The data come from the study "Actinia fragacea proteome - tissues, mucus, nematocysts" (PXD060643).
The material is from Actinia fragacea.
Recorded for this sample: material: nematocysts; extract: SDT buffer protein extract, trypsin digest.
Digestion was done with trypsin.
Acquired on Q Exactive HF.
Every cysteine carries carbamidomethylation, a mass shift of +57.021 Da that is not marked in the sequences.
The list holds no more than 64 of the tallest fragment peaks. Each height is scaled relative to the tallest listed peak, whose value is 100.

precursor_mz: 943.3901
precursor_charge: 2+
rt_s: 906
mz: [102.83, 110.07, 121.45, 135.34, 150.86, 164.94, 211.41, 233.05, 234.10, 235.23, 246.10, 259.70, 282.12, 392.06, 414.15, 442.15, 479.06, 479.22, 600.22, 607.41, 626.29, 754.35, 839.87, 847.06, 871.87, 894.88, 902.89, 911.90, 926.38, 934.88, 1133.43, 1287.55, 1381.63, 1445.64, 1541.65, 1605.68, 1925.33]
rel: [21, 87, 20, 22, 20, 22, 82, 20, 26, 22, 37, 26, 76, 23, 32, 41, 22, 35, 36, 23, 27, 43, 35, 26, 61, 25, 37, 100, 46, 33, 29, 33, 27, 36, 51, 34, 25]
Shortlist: {"GSHCGTTSNTEGAFNM[Oxidation]AK": 0.90}
Mods: oxidation on M16
Precursor error: -3.9 ppm
Explained intensity: 30%
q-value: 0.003
Protein match: Uncharacterized protein LOC116308546 (LOC116308546, A0A6P8JEN2)
Observed mass: 1884.766 Da
Peaks accounted for: 110.07 = immonium H, 282.12 = b3, 414.15 = a4, 442.15 = b4, 479.22 = y4, 600.22 = b6, 626.29 = y5, 754.35 = y7, 934.88 = parent-NH3^2+